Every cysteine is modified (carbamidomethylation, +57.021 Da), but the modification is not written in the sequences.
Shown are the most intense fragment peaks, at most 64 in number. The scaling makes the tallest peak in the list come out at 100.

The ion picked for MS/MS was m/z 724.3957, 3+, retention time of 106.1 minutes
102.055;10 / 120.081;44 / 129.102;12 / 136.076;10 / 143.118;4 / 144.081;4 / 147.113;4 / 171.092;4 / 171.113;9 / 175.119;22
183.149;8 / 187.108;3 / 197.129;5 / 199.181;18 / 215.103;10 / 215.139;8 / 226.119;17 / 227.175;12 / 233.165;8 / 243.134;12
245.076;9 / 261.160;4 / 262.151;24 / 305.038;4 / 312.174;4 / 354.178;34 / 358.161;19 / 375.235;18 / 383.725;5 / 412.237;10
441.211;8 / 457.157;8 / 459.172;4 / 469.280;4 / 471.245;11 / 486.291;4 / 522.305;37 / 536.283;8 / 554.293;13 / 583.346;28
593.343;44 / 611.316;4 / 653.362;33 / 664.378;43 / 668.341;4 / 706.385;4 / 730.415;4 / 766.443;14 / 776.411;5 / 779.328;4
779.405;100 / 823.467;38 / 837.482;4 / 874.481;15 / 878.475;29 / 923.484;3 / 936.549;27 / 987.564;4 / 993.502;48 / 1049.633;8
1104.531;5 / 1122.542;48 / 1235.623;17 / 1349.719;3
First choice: VAPQQSLVLLEDVDAAFLSR (confidence 99%)
Molecular formula: C97H159N25O31 | Monoisotopic mass: 2170.1634 Da | Precursor error: +0.9 ppm | Intensity explained: 81% | Bonds covered: 14 of 19 | Protein match: Mitochondrial chaperone BCS1 (BCS1L, Q9Y276) | Organism: Homo sapiens | Precursor neutral mass: 2170.165 Da | Residues whose order the peaks leave open: V1-A2, P3-S6, L7-V8
Ions assigned:
175.119,y_1
262.151,y_2
375.235,y_3
522.305,y_4
593.343,y_5
664.378,y_6
779.405,y_7
878.475,y_8
993.502,y_9
1122.542,y_10
1235.623,y_11
171.113,b_2
611.316,b_6
823.467,b_8
936.549,b_9
1049.633,b_10
1104.531,y_10-H2O
706.385,b_7-H2O
143.118,a_2
187.108,int DV-CO
199.181,int LL-CO
215.103,int DV
215.139,int LE-CO
226.119,int PQ
227.175,int LL
233.165,int FL-CO
243.134,int LE
245.076,int ED
261.160,int FL
354.178,int PQQ
358.161,int LED
441.211,int PQQS
459.172,int EDVD
471.245,int LLED
554.293,int PQQSL
653.362,int PQQSLV
102.055,Imm-E
120.081,Imm-F

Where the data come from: Sample source (organism): Homo sapiens. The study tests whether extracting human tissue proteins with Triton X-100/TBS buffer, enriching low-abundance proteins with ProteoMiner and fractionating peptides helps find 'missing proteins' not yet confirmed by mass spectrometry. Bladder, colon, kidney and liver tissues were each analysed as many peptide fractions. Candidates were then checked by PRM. For these spectra the fragmentation method was HCD.